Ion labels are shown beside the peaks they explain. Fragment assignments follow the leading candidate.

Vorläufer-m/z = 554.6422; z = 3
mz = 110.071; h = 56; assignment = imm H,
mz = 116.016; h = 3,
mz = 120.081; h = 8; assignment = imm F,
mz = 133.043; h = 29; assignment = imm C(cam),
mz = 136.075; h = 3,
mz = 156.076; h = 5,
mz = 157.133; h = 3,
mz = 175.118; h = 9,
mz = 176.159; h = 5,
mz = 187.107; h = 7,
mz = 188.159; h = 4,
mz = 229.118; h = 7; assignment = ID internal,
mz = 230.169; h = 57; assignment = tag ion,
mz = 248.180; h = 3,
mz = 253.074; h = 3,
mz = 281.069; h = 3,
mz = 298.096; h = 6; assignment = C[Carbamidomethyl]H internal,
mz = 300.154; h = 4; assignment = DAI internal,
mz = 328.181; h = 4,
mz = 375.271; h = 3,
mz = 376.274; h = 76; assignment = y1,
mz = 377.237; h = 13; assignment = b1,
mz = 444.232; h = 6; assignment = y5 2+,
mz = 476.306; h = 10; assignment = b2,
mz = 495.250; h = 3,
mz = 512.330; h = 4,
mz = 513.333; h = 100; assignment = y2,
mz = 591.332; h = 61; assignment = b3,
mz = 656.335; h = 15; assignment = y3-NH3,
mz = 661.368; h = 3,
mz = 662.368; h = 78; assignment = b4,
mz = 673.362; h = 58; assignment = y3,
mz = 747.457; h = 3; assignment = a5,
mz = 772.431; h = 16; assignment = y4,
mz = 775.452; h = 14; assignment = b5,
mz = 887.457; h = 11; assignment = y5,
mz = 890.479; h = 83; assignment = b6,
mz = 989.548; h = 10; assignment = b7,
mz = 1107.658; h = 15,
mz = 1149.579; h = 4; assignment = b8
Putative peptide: [TMT6plex]-FVDAIDVC[Carbamidomethyl]HK[TMT6plex] [99%]
Modifications: a TMT 6/10/11-plex tag on the N-terminus, carbamidomethylation on C8 and a TMT 6/10/11-plex tag on K10 | Molecular formula: C69[13C]8H122N16[15N]2O20S | Theoretical neutral mass: 1660.9013 Da | Error: +2.1 ppm | Intensity explained: 90% | Bonds covered: 9 of 9 | From protein: Tetratricopeptide repeat domain 21B (NEMVEDRAFT_v1g80474, A7RGG0) | Protein's organism: Nematostella vectensis | Measured neutral mass: 1660.905 Da | Residues the ladder does not order: none

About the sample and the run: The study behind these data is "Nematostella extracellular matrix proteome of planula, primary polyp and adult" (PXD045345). Origin (species): Nematostella vectensis. Experimental condition: material: decellularized mesoglea (extracellular matrix). Protein cleavage by trypsin. Spectra were acquired on Q Exactive.